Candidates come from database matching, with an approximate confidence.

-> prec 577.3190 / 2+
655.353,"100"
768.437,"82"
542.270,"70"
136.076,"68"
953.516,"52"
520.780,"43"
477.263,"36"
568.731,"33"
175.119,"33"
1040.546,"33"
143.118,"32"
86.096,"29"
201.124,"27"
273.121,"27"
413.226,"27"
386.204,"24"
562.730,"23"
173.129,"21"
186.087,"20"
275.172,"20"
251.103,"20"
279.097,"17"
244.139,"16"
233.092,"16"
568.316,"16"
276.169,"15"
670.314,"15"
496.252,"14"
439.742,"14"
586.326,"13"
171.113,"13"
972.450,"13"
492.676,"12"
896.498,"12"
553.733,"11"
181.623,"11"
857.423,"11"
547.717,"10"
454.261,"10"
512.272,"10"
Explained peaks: 86.096 imm L/I | 173.129 a2 | 175.119 y1 | 186.087 GQ internal | 201.124 b2 | 273.121 SGQ internal | 276.169 y2 | 386.204 b4 | 413.226 y3 | 439.742 b8++ | 477.263 y8++ | 512.272 y9-NH3++ | 520.780 y9++ | 542.270 y4 | 568.316 p-H2O++ | 655.353 y5 | 768.437 y6 | 896.498 y7 | 953.516 y8 | 1040.546 y9
Ranking:
1. LSGQLLEHTR, probability 99%
Modified residues: none
Elemental formula: C49H84N16O16
Monoisotopic mass: 1152.6251 Da
Share of listed intensity explained: 65%
Bond coverage: 9 of 9
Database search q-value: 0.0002
Precursor neutral mass: 1152.623 Da
Order taken from the database: none

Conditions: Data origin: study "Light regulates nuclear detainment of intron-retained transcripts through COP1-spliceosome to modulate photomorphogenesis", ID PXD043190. Species of origin: Arabidopsis thaliana. Experimental condition: genotype: DCS3 overexpression (HA tag); treatment: immunoprecipitation bait DCS3 (HA tag). Cleavage enzyme: trypsin. Setup: Orbitrap Fusion, HCD.